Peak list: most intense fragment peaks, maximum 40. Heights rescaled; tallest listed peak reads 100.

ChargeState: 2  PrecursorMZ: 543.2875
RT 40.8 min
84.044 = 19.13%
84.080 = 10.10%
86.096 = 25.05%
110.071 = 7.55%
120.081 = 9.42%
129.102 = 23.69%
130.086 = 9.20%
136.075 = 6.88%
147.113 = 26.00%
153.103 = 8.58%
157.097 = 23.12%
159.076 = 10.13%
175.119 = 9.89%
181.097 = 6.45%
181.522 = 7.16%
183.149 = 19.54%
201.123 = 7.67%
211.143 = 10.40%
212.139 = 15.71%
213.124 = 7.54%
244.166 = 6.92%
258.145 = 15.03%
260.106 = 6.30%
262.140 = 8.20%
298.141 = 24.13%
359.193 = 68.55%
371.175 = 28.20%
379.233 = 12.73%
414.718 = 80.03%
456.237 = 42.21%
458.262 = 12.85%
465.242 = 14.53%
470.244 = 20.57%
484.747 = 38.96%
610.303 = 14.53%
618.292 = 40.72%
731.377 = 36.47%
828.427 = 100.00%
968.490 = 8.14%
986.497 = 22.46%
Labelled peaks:
* 84.080 = imm(K-NH3)
* 86.096 = imm(L/I)
* 129.102 = a2
* 130.086 = y1-NH3
* 147.113 = y1
* 157.097 = b2
* 159.076 = internal GT
* 183.149 = internal PL-CO
* 211.143 = internal PL
* 258.145 = b3
* 260.106 = internal C(+57.02)V
* 262.140 = y2
* 359.193 = y3
* 371.175 = internal PLC(+57.02)
* 414.718 = y7²⁺
* 456.237 = y8-H2O²⁺
* 458.262 = y4
* 465.242 = y8²⁺
* 470.244 = internal PLC(+57.02)V
* 484.747 = y9-H2O²⁺
* 610.303 = b6-H2O
* 618.292 = y5
* 731.377 = y6
* 828.427 = y7
* 968.490 = y9-H2O
* 986.497 = y9
Peptide call: VGTPLC(+57.02)VPDK, 99%
Modified residues: carbamidomethylation on C6
Elemental formula: C47H80N12O15S
Theoretical neutral mass: 1084.5587 Da
Precursor mass error: +1.6 ppm
Bond coverage: 9 of 9
Protein match: Eukaryotic translation initiation factor 5B (TGME49_214270, S8GDQ5)
Residues: 1048-1057
Protein's organism: Toxoplasma gondii

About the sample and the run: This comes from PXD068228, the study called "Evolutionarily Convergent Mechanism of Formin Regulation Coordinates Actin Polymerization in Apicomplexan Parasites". The sample was taken from Toxoplasma gondii ME49. Conditions of this sample: strain: ME49; extract: in-gel tryptic digest. Enzyme used for proteolysis: trypsin. The spectra were recorded on Orbitrap Eclipse.